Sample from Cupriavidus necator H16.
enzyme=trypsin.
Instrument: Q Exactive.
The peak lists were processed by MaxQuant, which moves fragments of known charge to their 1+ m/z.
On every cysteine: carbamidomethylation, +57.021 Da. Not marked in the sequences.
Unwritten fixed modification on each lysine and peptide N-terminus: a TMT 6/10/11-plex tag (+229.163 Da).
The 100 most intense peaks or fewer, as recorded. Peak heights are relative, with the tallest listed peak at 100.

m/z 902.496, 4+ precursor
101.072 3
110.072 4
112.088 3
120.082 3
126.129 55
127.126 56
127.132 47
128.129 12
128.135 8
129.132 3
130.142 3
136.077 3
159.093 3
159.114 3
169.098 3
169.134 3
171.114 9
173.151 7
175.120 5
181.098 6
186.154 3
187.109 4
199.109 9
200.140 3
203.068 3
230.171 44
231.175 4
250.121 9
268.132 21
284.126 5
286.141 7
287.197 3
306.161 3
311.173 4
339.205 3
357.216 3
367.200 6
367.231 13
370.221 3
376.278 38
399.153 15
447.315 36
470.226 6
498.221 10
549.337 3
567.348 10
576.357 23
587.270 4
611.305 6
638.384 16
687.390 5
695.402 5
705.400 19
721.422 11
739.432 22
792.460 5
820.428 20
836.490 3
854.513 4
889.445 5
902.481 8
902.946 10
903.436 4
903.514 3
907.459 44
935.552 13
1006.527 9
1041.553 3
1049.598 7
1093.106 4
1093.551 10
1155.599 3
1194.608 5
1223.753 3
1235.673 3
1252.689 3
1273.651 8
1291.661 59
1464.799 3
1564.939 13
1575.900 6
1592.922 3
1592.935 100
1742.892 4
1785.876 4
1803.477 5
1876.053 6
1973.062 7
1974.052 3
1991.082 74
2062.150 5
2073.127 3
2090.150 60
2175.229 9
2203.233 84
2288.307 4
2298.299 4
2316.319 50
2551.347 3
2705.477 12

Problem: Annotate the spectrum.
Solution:
imm H: 110.072
reporter ion: 126.129
reporter ion: 127.126
reporter ion: 127.132
reporter ion: 128.129
reporter ion: 128.135
reporter ion: 129.132
reporter ion: 130.142
imm W: 159.093
internal SV-CO: 159.114
internal SV-H2O: 169.098
internal VA: 171.114
internal TP-H2O: 181.098
internal SV: 187.109
internal TP: 199.109
internal SD: 203.068
tag ion: 230.171
tag ion+i: 231.175
internal PTS-H2O: 268.132
internal PGE: 284.126
internal PTS: 286.141
internal PVN: 311.173
b1: 367.231
b5^2: 370.221
y1: 376.278
internal PGED: 399.153
y2: 447.315
internal PGEDV: 498.221
b3-H2O: 549.337
b3: 567.348
y3: 576.357
internal PTSVSD: 587.270
internal PGEDVI: 611.305
b4: 638.384
y4-H2O: 687.390
y4: 705.400
b5-H2O: 721.422
b5: 739.432
y5: 820.428
b6: 836.490
internal PVNWK: 854.513
y6-H2O: 889.445
y6: 907.459
b7: 935.552
y7: 1006.527
b8: 1049.598
b16-H2O^2: 1093.106
y8: 1093.551
y9: 1194.608
b9: 1235.673
y10-H2O: 1273.651
y10: 1291.661
a10: 1564.939
b10-NH3: 1575.900
b10: 1592.935
b13: 1876.053
b14-H2O: 1973.062
b14-H2O+i: 1974.052
b14: 1991.082
a15: 2062.150
b15-NH3: 2073.127
b15: 2090.150
a16: 2175.229
b16: 2203.233
b17-H2O: 2298.299
b17: 2316.319

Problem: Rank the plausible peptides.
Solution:
1) HTVATPVNWKPGEDVIIPTSVSDEEAK [0.99]

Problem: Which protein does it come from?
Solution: Peroxiredoxin (H16_B2239, Q0JZ03), residues 171 to 197.

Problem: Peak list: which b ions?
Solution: b1, b3, b4, b5, b6, b7, b8, b9, b10, b13, b14, b15, b16 and b17.

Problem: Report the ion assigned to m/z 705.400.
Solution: That's y4 at m/z 705.400, in other words the last 4 residues (EEAK), charge 1+.

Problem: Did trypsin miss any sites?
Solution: No.